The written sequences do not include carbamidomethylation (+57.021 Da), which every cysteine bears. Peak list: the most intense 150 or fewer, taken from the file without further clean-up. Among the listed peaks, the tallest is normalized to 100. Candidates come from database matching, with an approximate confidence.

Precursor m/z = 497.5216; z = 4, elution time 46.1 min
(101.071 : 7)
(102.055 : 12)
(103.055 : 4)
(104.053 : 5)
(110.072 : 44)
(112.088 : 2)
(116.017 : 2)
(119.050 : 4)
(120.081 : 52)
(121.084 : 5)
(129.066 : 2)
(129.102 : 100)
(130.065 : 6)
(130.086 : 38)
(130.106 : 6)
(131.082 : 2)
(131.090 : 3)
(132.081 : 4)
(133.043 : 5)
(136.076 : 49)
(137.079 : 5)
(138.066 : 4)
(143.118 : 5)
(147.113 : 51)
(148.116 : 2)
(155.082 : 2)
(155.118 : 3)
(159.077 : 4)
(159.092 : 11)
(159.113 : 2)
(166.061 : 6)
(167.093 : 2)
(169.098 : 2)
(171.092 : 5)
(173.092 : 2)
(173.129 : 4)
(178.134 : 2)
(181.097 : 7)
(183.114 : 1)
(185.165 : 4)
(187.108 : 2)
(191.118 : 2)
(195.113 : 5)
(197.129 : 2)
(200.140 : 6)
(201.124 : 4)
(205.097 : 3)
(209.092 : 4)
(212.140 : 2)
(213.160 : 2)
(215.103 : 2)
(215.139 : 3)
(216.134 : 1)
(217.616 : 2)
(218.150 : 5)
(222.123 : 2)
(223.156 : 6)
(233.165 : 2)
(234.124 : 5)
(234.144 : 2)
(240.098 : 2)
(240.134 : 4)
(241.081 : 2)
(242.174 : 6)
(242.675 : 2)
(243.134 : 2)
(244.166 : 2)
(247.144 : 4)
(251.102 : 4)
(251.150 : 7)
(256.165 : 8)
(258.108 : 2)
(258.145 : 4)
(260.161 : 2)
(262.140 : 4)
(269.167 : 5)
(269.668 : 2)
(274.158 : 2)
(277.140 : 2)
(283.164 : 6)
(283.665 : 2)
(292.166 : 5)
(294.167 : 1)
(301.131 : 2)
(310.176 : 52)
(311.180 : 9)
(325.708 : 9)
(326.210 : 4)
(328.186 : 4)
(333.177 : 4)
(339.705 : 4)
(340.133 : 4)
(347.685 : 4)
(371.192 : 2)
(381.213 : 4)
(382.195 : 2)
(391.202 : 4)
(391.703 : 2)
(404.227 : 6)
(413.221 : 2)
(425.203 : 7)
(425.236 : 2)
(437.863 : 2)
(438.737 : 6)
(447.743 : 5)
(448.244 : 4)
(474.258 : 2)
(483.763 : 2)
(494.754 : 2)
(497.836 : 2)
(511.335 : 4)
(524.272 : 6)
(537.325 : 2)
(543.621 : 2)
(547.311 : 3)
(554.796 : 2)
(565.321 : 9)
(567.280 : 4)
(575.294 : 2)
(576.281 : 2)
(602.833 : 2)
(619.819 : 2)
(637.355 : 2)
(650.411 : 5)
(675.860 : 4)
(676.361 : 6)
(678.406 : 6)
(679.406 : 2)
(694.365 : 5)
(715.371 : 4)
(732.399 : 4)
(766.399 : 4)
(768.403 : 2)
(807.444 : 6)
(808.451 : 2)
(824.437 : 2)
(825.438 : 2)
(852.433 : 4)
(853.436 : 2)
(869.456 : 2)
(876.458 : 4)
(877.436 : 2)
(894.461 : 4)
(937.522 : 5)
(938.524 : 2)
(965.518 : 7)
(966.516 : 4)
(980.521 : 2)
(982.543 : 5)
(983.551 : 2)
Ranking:
#1 LHRASLESAKQELVDYK (prob. 0.99)
Mods: none; Calculated monoisotopic mass: 1986.0534 Da; Matched intensity: 63%; Cleavages seen: 13 of 16; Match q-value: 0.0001; Organism: Mus musculus; Stretches of unproven order: L1-H2, R3-S5
Peaks accounted for: 147.11 (y1+), 310.18 (y2+), 425.20 (y3+), 524.27 (y4+), 637.36 (y5+), 766.40 (y6+), 894.46 (y7+), 251.15 (b2+), 565.32 (b5+), 283.16 (b5++), 678.41 (b6+), 339.71 (b6++), 807.44 (b7+), 404.23 (b7++), 447.74 (b8++), 965.52 (b9+), 547.31 (b10++), 675.86 (b12++), 732.40 (b13++), 129.10 (y1-H2O+), 130.09 (y1-NH3+), 292.17 (y2-H2O+), 274.16 (b5-H2O++), 438.74 (b8-H2O++), 474.26 (b9-H2O++), 223.16 (a2+), 537.33 (a5+), 650.41 (a6+), 937.52 (a9+), 131.08 (int AS-CO), 159.08 (int AS), 173.13 (int SL-CO), 183.11 (int SL-H2O), 185.17 (int LV-CO), 187.11 (int VD-CO), 200.14 (int AK), 201.12 (int SL), 213.16 (int LV), 215.10 (int VD), 215.14 (int LE-CO), 240.10 (int QE-H2O), 243.13 (int LE), 258.11 (int QE), 294.17 (int HR), 328.19 (int LVD), 371.19 (int QEL), 101.07 (imm Q), 102.06 (imm E), 110.07 (imm H), 112.09 (imm R-NH3), 136.08 (imm Y), 130.11 (y1-H2O+ iso1), 131.09 (y1-NH3+ iso1), 137.08 (imm Y iso1), 148.12 (y1+ iso1), 283.67 (b5++ iso1), 311.18 (y2+ iso1), 448.24 (b8++ iso1), 676.36 (b12++ iso1), 679.41 (b6+ iso1), 808.45 (b7+ iso1), 938.52 (a9+ iso1), 966.52 (b9+ iso1)

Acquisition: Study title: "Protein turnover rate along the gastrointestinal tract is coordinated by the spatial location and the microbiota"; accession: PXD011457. Species of origin: Mus musculus. Sample details: fraction: SAX fraction pH 3. Enzyme used for proteolysis: trypsin. Fragmentation technique: HCD.